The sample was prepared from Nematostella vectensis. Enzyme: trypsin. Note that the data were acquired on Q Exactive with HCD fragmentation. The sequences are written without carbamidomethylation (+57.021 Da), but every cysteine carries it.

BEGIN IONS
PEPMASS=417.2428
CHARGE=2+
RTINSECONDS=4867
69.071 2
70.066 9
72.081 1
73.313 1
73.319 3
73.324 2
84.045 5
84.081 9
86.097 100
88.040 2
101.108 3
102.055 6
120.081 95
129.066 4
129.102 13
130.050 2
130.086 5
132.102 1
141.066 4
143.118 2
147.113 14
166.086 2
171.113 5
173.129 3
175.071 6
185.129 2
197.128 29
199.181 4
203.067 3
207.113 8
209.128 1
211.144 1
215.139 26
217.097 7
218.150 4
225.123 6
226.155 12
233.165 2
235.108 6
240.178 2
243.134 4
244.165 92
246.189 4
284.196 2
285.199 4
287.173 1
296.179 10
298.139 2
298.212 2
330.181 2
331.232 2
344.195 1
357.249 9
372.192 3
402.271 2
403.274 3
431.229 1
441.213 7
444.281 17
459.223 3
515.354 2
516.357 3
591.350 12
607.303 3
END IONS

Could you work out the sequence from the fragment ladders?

Precursor m/z = 417.2428, charge = 2+, neutral mass = 832.471 Da.

y ions: C-terminus first, starting mass water plus a proton (19.018):
y1 147.113: +128.095 = K
y2 244.165: +97.052 = P
y3 357.249: +113.084 = L/I
y4 444.281: +87.032 = S
y5 591.350: +147.069 = F
Gap from the last y ion to MH+: 242.13 = possibly E + L/I, or K + N (order not shown)

What the steps support is [gap 242.13]FSLPK; they leave the rest open. Each L may be isoleucine.

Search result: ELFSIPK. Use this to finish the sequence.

- EL: calculated 242.127, observed 242.13
Calculated mass 832.469 Da; observed 832.471 Da.

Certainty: confident
Fragment assignments: imm(P) 70.066, imm(E-H2O) 84.045, imm(K-NH3) 84.081, imm(L/I) 86.097, imm(K) 101.108, a1 102.055, imm(F) 120.081, y1-H2O 129.102, y1-NH3 130.086, y1 147.113, internal FS-CO 207.113, internal IP 211.144, a2 215.139, internal FS-H2O 217.097, b2-H2O 225.123, y2-H2O 226.155, internal FS 235.108, b2 243.134, y2 244.165, y5-H2O++ 287.173, y5++ 296.179, y3 357.249, b3-H2O 372.192, y4 444.281, b4-H2O 459.223, y5 591.350